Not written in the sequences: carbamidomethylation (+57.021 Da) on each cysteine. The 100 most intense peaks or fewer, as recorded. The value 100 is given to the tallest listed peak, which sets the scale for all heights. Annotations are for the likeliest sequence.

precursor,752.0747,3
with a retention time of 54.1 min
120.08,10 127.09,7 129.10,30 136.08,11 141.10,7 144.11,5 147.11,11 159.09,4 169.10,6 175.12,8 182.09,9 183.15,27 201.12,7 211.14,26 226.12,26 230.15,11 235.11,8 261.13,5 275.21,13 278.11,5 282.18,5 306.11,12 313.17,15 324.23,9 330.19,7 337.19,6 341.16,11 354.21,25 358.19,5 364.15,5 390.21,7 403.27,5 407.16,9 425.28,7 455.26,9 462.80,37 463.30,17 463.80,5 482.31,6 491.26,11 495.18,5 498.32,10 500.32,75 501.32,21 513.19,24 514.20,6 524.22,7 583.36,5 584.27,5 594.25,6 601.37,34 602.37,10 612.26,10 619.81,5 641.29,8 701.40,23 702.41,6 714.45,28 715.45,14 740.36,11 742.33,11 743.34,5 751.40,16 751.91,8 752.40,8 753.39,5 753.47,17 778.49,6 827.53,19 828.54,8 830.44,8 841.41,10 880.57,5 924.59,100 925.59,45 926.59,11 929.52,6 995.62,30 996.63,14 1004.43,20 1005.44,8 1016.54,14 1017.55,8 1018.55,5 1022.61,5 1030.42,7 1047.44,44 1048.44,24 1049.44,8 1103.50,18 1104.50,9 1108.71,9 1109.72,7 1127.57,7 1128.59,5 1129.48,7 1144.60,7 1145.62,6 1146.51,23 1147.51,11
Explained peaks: 120.08 F immonium, 129.10 y1-H2O, 141.10 internal AP-CO, 147.11 y1, 169.10 internal AP, 183.15 internal PL-CO, 211.14 internal PL, 226.12 internal PQ, 230.15 internal TK, 275.21 y2, 278.11 a2, 282.18 internal IAP, 306.11 b2, 324.23 internal PLI, 354.21 internal KPQ, 403.27 y3, 407.16 b3, 425.28 internal PLIT, 455.26 internal TKPQ, 462.80 y8++, 463.30 y8++ 13C, 463.80 y8++ 13C2, 482.31 y4-H2O, 498.32 y9++, 500.32 y4, 501.32 y4 13C, 513.19 internal PQDGD, 514.20 internal PQDGD 13C, 524.22 b9++, 583.36 y5-H2O, 601.37 y5, 602.37 y5 13C, 612.26 internal PQDGDV, 714.45 y6, 715.45 y6 13C, 827.53 y7, 828.54 y7 13C, 924.59 y8, 925.59 y8 13C, 926.59 y8 13C2, 995.62 y9, 996.63 y9 13C, 1030.42 b9-NH3, 1047.44 b9, 1048.44 b9 13C, 1049.44 b9 13C2, 1108.71 y10, 1109.72 y10 13C, 1129.48 b10-NH3, 1146.51 b10, 1147.51 b10 13C
First choice: [Carbamyl]-N[Deamidated]FTKPQDGDVIAPLITPQKK (99%)
Modified residues: carbamylation on the N-terminus and deamidation on N1 | Calculated mass: 2253.2005 Da | Intensity explained: 69% | Protein match: Deoxynucleoside triphosphate triphosphohydrolase SAMHD1 (SAMHD1, Q9Y3Z3) | Organism: Homo sapiens

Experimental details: Origin (species): Homo sapiens. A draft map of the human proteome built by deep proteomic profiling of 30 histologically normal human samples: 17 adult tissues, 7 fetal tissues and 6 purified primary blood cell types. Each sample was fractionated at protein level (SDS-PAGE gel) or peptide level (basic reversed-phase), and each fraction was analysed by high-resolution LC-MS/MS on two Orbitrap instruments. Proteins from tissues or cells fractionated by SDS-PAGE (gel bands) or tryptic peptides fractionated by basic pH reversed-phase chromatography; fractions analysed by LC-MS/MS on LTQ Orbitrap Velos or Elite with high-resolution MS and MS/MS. The sample was digested using trypsin. These are HCD spectra.